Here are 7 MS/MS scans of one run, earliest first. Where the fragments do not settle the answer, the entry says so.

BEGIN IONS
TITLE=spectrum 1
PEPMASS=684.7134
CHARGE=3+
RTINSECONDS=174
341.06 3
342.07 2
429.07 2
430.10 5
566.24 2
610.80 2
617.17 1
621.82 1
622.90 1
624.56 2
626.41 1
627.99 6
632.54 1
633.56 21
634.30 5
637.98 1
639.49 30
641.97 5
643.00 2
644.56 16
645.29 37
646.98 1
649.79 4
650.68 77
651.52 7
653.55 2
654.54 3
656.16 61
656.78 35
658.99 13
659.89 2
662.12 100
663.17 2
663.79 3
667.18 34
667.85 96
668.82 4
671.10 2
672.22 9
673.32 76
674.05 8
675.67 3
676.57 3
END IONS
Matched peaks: no assignments
What it could be: not identified
Precursor neutral mass: 2051.118 Da

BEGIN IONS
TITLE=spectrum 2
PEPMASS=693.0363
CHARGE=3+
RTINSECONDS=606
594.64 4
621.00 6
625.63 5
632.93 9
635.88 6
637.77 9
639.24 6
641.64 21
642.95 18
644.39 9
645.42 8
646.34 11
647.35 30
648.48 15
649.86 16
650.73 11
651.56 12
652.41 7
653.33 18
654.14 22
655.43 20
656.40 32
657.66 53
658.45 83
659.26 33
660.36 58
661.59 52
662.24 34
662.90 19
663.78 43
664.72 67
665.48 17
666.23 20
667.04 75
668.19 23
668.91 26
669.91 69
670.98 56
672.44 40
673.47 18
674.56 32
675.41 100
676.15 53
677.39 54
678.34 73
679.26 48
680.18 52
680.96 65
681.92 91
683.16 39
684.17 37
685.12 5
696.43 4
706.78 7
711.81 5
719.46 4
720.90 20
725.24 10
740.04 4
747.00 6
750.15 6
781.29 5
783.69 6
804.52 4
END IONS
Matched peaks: no assignments
What it could be: unidentified
Precursor neutral mass: 2076.087 Da

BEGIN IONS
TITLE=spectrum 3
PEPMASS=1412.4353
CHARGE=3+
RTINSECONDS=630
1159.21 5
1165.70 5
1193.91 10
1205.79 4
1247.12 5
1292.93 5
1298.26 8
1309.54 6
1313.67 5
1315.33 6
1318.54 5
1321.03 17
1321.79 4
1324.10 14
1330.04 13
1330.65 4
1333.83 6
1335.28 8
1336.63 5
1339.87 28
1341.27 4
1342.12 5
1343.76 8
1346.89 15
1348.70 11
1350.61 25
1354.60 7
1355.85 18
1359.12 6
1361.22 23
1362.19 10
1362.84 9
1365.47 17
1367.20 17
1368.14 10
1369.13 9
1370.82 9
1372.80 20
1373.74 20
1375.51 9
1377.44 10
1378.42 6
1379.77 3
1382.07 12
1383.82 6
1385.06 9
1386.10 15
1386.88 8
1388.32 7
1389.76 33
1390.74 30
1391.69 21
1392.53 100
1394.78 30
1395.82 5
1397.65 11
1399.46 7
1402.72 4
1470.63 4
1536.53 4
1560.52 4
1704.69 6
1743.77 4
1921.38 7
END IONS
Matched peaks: no assignments
What it could be: no reliable match
Precursor neutral mass: 4234.284 Da

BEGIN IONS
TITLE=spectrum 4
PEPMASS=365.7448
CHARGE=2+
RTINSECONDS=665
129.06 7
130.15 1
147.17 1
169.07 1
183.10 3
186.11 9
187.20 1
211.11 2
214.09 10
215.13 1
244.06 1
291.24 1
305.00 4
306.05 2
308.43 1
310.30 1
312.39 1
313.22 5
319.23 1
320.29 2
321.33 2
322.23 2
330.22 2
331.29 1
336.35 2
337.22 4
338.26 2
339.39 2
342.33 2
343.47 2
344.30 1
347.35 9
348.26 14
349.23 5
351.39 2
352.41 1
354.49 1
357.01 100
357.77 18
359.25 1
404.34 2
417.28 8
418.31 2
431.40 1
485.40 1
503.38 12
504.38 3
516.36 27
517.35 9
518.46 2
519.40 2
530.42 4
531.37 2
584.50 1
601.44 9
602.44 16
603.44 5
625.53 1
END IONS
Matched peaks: {"y5": 503.38, "y6": 602.44, "y1-H2O": 129.06, "precursor-H2O^2": 357.01, "y5+i": 504.38, "y6+i": 603.44}
What it could be:
1. KVVIGSK | 0.80
Precursor neutral mass: 729.475 Da

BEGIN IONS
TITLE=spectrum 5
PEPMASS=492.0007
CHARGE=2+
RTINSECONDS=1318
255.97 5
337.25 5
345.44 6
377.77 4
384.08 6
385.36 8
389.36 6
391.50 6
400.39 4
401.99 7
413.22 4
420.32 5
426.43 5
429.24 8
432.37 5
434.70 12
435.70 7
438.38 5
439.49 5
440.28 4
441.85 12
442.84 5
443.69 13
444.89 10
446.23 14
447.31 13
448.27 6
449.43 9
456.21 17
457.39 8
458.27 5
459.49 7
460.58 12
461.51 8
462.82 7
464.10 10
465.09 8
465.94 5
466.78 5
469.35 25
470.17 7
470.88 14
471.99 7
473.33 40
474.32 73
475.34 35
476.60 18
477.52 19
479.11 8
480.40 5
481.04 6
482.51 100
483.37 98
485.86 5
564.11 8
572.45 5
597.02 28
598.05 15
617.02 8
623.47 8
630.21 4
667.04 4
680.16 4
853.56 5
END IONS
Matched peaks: no assignments
What it could be: no confident match
Precursor neutral mass: 981.987 Da

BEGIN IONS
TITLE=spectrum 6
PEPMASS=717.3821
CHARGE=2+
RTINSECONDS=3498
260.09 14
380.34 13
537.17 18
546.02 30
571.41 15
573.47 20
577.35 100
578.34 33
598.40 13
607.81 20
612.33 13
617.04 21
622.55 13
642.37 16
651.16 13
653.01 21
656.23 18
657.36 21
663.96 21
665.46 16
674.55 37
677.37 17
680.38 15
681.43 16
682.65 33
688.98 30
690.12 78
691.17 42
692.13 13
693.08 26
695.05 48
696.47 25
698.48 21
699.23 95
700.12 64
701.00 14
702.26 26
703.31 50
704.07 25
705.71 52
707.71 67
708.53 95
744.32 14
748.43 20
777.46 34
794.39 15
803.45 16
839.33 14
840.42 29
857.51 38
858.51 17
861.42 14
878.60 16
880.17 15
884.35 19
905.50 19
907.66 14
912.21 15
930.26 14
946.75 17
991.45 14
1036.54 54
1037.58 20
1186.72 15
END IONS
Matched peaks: no assignments
What it could be: no confident match
Precursor neutral mass: 1432.750 Da

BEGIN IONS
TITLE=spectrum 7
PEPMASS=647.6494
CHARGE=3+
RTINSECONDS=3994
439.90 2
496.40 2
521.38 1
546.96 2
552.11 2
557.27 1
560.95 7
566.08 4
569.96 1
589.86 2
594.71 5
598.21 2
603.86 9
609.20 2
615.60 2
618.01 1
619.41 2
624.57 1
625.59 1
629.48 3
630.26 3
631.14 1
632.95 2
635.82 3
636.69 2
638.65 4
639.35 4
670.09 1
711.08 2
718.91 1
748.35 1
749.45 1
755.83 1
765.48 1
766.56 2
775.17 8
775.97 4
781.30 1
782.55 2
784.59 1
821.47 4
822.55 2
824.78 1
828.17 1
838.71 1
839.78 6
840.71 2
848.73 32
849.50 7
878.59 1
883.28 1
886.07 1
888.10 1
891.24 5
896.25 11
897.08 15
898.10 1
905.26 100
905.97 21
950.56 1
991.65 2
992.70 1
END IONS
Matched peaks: no assignments
What it could be: none found
Precursor neutral mass: 1939.926 Da

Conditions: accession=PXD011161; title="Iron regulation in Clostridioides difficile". The sample was prepared from Clostridioides difficile 050-P50-2011. The study examines how Clostridioides difficile adapts to iron limitation and what role the ferric uptake regulator Fur plays, using transcriptomics, proteomics and metabolomics. Wild type and a fur mutant were grown in minimal medium with low (0.2 µM) or high (15 µM) iron and harvested in exponential phase. Sample details: material: cells (cytoplasmic proteome); genotype: wild type; treatment: low iron; dose: 0.2 µM iron; time: exponential growth phase; medium: Clostridium difficile minimal medium (CDMM). The digestion used trypsin. Acquired on LTQ Orbitrap Elite with CID. The fragment scans are low resolution (about ±0.5 m/z).